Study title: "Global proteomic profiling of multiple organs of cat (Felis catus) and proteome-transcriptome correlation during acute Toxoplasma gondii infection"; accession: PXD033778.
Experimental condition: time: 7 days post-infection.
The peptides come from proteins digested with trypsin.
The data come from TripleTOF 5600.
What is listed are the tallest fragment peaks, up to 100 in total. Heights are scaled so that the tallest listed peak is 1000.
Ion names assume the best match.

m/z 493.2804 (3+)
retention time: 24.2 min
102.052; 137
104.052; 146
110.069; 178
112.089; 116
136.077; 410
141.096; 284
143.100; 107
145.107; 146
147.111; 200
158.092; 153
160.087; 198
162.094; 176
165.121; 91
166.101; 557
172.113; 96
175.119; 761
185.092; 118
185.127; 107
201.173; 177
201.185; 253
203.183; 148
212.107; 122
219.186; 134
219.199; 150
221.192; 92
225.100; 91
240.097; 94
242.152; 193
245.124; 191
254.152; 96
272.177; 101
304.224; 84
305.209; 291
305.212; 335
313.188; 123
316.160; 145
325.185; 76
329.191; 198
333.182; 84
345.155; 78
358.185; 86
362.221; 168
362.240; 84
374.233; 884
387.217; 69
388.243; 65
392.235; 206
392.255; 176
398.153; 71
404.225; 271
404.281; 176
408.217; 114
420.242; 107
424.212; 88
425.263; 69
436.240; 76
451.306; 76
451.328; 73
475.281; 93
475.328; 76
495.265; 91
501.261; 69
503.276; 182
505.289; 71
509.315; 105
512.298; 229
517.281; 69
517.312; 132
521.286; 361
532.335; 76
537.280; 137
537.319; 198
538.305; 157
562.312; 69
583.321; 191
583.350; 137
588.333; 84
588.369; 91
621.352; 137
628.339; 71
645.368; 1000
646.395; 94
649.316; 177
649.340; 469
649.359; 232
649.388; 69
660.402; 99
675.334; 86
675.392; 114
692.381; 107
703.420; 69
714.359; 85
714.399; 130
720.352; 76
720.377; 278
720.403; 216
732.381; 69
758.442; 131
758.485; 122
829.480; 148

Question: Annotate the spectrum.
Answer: [(175.12, "y1 +R"), (333.18, "y3 +AS"), (404.23, "y4 +A"), (517.31, "y5 +I"), (588.33, "y6 +A"), (645.37, "y7 +G"), (758.44, "y8 +I"), (829.48, "y9 +A"), (392.24, "b1 +(itraq8)-S"), (521.29, "b2 +E"), (649.34, "b3 +Q"), (720.38, "b4 +A"), (158.09, "y1-NH3"), (245.12, "y2-NH3"), (316.16, "y3-NH3"), (628.34, "y7-NH3"), (503.28, "b2-H2O"), (621.35, "a3"), (692.38, "a4"), (305.21, "tag ion")]

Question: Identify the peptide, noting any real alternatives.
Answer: (itraq8)-SEQAIGAIAASR, very high, 99%

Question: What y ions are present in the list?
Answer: y1, y3, y4, y5, y6, y7, y8 and y9.

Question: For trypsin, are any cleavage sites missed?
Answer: It has none.

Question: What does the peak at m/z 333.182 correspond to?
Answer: The peak at m/z 333.182 comes from y3, that is, the last 3 residues (ASR), charge 1+.